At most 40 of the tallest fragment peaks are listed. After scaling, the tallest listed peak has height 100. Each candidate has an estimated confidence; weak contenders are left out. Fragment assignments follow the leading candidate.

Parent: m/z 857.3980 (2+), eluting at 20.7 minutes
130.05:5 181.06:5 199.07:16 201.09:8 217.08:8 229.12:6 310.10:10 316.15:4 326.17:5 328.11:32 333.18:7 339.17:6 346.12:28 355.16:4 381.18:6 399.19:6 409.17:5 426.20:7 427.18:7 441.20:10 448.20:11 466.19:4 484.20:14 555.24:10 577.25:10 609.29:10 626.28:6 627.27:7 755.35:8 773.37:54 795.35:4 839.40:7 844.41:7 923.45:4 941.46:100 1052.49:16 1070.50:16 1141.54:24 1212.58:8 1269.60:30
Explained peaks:
ion	m/z
y9	941.46
y7	773.37
b3-H2O	328.11
y13	1269.60
b3	346.12
y11	1141.54
y10	1070.50
b2-H2O	199.07
y10-H2O	1052.49
b5-H2O	484.20
y4	448.20
internal PVED	441.20
internal PAPVED	609.29
b6-H2O	555.24
y5	577.25
internal AE	201.09
y12	1212.58
b2	217.08
y7-H2O	755.35
y3	333.18
y8	844.41
b4-H2O	427.18
internal EV	229.12
b7-H2O	626.28
internal PVE	326.17
y9-H2O	923.45
y3-NH3	316.15
Matches:
- ESEVGAAEPAPVEDGEK | 99%
Mods: none; Elemental formula: C71H112N18O31; Intensity explained: 86%; Precursor neutral mass: 1712.781 Da; Residues the ladder does not order: E1-S2, P11-V12, G15-K17

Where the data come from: Proteins were proteolysed with trypsin. Tandem mass spectra were obtained on Q Exactive by means of HCD fragmentation.